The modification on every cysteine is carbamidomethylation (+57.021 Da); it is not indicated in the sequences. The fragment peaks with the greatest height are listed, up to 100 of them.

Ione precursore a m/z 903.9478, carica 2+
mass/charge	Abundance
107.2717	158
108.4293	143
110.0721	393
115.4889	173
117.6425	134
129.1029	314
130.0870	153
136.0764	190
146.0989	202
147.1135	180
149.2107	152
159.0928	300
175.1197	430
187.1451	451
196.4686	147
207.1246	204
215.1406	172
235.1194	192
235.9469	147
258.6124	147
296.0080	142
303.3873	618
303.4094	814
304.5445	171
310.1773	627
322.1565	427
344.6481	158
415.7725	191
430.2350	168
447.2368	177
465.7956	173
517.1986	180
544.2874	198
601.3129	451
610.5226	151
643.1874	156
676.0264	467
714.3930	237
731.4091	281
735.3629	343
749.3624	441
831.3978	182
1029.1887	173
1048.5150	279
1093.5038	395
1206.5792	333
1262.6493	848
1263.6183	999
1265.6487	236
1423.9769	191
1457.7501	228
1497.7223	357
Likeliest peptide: WYETVREELGPHYK
Confidence: very strong
Error: +4.1 ppm | Share of listed intensity explained: 45% | Measured neutral mass: 1805.881 Da | Stretches of unproven order: W1-Y2, E3-E8
Ions assigned: 147.1135: y1, 310.1773: y2, 447.2368: y3, 544.2874: y4, 601.3129: y5, 714.3930: y6, 1457.7501: y12, 1093.5038: b8, 1206.5792: b9, 1263.6183: b10, 1497.7223: b12, 749.3624: b12++, 129.1029: y1-H2O, 130.0870: y1-NH3, 322.1565: a2, 207.1246: int(PH-CO), 235.1194: int(PH), 110.0721: imm. H, 136.0764: imm. Y, 159.0928: imm. W

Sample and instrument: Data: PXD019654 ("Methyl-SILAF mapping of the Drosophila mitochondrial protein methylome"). Sample origin: Drosophila melanogaster. Digest: trypsin. Ion dissociation was performed by HCD.